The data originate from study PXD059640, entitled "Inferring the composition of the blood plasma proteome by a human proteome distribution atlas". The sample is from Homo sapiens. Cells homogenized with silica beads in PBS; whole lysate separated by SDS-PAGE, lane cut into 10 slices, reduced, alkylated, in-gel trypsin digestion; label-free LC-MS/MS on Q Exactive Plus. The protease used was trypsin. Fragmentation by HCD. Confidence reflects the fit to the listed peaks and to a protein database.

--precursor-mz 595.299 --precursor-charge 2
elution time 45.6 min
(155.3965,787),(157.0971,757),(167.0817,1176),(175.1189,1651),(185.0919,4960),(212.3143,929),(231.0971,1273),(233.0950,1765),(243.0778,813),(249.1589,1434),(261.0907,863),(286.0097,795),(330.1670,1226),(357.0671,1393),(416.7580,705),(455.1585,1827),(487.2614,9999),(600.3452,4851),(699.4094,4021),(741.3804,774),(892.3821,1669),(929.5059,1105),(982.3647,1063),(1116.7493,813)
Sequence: EMTEVLPSQR
Certainty: near certain
Formula: C49H84N14O18S; Monoisotopic mass: 1188.5809 Da; Explained intensity: 74%; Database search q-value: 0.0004; Precursor neutral mass: 1188.583 Da; Order taken from the database: E1-M2, T3-E4, P7-Q9
Ion assignments: 175.12 y1 | 487.26 y4 | 600.35 y5 | 699.41 y6 | 929.51 y8 | 261.09 b2 | 243.08 b2-H2O | 233.10 a2 | 157.10 internal-PS-CO | 167.08 internal-PS-H2O | 185.09 internal-PS | 231.10 internal-TE | 330.17 internal-TEV